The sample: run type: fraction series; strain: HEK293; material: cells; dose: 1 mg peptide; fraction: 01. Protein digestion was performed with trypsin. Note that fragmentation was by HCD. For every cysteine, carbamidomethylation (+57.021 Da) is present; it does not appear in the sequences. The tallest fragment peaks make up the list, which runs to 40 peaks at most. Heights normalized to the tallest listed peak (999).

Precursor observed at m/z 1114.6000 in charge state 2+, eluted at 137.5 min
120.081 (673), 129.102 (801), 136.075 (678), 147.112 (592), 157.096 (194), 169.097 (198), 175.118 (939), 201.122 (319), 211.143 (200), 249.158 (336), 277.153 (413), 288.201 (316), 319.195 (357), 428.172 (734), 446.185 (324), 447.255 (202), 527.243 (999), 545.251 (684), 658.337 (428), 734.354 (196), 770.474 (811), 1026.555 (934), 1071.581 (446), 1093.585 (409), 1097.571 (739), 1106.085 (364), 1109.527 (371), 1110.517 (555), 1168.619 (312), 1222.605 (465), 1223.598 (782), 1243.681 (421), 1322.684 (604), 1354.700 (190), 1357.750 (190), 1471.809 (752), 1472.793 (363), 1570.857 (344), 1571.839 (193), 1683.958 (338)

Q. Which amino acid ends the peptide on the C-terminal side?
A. Lysine, i.e. K.

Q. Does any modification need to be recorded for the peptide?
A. Yes, report carbamylation on the N-terminus.

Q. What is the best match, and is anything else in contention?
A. (+43.01)-ISDSVLVDIKDTEPLIQTAK - very strong, 99%

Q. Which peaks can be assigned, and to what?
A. 129.102 a1 | 147.112 y1 | 157.096 b1 | 201.122 y2-NH3 | 211.143 internal PL | 319.195 y3 | 428.172 b4-H2O | 446.185 b4 | 447.255 y4 | 527.243 b5-H2O | 545.251 b5 | 658.337 b6 | 770.474 y7 | 1097.571 y10-H2O | 1106.085 parent-NH3^2 | 1243.681 y11 | 1570.857 y14 | 1683.958 y15

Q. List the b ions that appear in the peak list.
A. b1, b4, b5 and b6.

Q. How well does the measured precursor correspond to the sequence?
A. Error in ppm: -4.2 (calculated m/z 1114.6046).